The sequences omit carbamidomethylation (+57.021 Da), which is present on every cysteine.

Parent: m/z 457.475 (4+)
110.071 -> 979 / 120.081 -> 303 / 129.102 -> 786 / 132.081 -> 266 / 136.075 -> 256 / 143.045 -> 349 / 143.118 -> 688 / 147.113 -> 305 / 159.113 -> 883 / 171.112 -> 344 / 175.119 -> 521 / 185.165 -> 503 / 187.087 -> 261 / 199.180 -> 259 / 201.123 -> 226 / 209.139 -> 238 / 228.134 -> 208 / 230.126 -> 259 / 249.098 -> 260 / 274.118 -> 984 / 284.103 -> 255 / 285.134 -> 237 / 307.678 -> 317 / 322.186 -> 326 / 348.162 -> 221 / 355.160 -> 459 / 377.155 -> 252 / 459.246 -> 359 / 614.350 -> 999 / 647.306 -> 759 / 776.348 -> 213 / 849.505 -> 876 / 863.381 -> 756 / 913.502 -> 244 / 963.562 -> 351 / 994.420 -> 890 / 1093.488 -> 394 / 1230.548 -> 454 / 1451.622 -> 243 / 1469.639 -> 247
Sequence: IGGIQQHVMSEGMHFR
Est. probability: 99%
Modifications: none | Chemical formula: C78H123N25O22S2 | Backbone bonds with an ion: 11 of 15 | Stretches of unproven order: I1-G2, I4-Q6, G12-M13
Peaks accounted for:
110.071: imm. H
120.081: imm. F
143.118: a2
171.112: b2
175.119: y1
228.134: b3
230.126: y3++
285.134: HF internal
322.186: y2
459.246: y3
647.306: y5
776.348: y6
863.381: y7
994.420: y8
1093.488: y9
1230.548: y10
1469.639: y12-NH3

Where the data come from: Species listed for the study: Spodoptera frugiperda and Trichoplusia ni. Sample conditions: strain: Sf21; material: cells; extract: tryptic peptides, high pH reversed-phase prefractionated; method: MaxQuant Andromeda peak list, HCD FTMS. The digesting enzyme was trypsin. Fragment m/z values are singly charged equivalents where a charge could be assigned, and as recorded otherwise.